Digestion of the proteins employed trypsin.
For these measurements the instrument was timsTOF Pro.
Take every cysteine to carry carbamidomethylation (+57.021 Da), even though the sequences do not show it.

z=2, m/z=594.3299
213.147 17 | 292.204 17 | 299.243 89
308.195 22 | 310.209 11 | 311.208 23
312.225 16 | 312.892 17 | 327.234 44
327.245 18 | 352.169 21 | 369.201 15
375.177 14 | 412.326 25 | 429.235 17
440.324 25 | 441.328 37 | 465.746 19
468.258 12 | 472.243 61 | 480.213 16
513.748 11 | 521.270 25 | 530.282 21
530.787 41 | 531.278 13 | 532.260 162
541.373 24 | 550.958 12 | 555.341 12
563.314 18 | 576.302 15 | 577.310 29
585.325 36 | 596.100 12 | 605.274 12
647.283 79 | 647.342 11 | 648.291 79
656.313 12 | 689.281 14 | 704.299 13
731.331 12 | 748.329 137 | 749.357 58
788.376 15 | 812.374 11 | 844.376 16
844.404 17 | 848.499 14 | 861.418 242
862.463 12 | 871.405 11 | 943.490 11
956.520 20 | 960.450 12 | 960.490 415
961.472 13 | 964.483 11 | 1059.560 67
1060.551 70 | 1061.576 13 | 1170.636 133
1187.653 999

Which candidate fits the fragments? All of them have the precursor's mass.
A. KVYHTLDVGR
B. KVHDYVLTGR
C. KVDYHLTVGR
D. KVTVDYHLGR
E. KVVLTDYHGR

(E)
Matched b and y ions per candidate: 5 for A, 4 for B, 5 for C, 4 for D and 12 for E.

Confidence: high
Ions assigned:
- y3, 369.201
- y4, 532.260
- y5, 647.283
- y6, 748.329
- y7, 861.418
- y8, 960.490
- y9, 1059.560
- y9^2+, 530.282
- b3, 327.234
- b4, 440.324
- b5, 541.373
- b8, 956.520
- y3-NH3, 352.169
- y7-NH3, 844.404
- y8-NH3^2+, 472.243
- y9-H2O^2+, 521.270
- b3-NH3, 310.209
- a3, 299.243
- a4, 412.326
- p-H2O^2+, 585.325
- p, 1187.653
- internal VVL, 312.225
- internal VLTD, 429.235